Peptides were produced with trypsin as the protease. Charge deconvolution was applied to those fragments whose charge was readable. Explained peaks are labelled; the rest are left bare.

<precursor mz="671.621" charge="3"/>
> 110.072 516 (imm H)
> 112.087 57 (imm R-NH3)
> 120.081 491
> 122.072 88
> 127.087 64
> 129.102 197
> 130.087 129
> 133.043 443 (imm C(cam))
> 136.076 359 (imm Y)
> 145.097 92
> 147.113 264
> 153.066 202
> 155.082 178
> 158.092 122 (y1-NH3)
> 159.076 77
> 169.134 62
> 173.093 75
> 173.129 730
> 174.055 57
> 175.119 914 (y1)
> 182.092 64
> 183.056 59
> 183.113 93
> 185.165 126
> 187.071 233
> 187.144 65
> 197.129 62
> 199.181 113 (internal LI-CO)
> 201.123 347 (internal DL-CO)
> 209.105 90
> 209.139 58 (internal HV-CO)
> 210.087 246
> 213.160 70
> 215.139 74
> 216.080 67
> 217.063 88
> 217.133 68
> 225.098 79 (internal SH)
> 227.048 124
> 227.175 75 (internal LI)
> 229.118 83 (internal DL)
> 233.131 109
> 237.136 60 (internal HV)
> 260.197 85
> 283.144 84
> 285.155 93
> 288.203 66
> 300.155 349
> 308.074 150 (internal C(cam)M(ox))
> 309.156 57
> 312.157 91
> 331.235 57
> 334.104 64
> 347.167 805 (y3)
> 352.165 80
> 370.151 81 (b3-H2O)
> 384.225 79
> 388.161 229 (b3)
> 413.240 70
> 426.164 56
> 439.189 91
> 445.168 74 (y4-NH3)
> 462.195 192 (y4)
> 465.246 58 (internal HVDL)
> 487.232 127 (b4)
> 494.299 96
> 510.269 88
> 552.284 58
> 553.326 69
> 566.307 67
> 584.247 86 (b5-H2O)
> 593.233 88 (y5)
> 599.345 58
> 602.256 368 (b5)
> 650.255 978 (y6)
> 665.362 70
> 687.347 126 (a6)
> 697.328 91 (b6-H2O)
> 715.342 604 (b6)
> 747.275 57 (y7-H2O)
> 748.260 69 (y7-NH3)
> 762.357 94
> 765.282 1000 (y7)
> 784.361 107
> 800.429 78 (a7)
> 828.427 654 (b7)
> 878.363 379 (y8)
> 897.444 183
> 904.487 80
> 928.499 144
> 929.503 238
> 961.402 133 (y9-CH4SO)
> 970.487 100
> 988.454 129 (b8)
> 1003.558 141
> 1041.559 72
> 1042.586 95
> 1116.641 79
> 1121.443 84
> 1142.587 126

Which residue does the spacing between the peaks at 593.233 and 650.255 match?
Observed 57.022, residue mass 57.021, matched to glycine (G).

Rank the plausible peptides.
YSHVDLIC(cam)M(ox)IDGMDGDR
Match confidence: 99%
Could also be: n/a

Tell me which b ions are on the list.
b3, b4, b5, b6, b7 and b8.